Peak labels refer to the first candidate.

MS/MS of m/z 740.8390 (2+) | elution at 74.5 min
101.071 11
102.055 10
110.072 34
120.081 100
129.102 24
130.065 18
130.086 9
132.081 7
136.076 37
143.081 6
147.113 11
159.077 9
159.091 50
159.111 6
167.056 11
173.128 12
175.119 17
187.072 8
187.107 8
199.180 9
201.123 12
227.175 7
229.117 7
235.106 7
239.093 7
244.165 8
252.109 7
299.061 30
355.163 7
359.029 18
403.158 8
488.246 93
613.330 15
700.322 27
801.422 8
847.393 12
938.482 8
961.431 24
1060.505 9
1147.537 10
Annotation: 175.119 = y1+ +R, 488.246 = y4+ +PSE, 700.322 = y6+ +PD, 847.393 = y7+ +F, 961.431 = y8+ +N, 1060.505 = y9+ +V, 1147.537 = y10+ +S, 187.072 = b2+ +N(deam)A, 403.158 = b4-H2O+, 159.077 = a2+, 159.111 = int SV-CO, 187.107 = int SV, 235.106 = int FS, 102.055 = Imm-E, 120.081 = Imm-F
Interpretation: N(deam)AFSVNFPDPSER
Confidence in the match: 0.98
Also possible: n/a
Modified residues: deamidation on N1
Elemental formula: C65H93N17O23
Explained intensity: 48%
Species: Drosophila melanogaster
Stretches of unproven order: N1-A2, P8-D9, P10-E12

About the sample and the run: Material from Drosophila melanogaster was analysed. The protein sample was treated with trypsin for digestion. Acquisition: HCD on Q Exactive.